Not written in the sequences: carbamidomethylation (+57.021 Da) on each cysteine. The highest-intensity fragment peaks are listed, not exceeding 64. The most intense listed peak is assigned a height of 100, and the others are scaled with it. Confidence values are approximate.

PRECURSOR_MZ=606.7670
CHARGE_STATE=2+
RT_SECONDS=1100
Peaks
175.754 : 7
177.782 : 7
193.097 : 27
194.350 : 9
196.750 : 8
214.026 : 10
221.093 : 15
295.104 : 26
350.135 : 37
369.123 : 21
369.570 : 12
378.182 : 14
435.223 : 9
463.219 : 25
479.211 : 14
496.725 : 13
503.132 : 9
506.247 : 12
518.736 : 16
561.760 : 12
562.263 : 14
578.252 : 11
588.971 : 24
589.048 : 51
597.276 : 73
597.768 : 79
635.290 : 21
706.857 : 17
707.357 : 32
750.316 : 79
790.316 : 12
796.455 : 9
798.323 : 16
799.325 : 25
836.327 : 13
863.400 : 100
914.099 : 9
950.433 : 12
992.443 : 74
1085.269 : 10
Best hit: GYELDEETEK
ID confidence: 99%
Modified residues: none
Intensity explained: 52%
Cleavages seen: 6 of 9
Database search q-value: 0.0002
Protein: Formate acetyltransferase (pflB, Q99WZ7)
Organism: Staphylococcus aureus
Order not shown by the fragments: G1-Y2, T8-K10
Peak identities:
863.400 → y7
750.316 → y6
597.768 → precursor-H2O^2
992.443 → y8
350.135 → b3
193.097 → a2
463.219 → b4
635.290 → y5
221.093 → b2
496.725 → y8^2
836.327 → b7
506.247 → y4
578.252 → b5
435.223 → a4

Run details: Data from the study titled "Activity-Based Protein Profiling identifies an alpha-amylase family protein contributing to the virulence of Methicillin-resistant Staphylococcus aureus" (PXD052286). This one is from Staphylococcus aureus. Sample details: strain: USA300 JE2; material: cells; medium: tryptic soy agar with 100 mM MgCl2; time: 24 h growth; extract: streptavidin enrichment of probe-labelled proteins. Proteolysis was carried out with trypsin. The measurements used LTQ Orbitrap as the mass spectrometer and CID for fragmentation.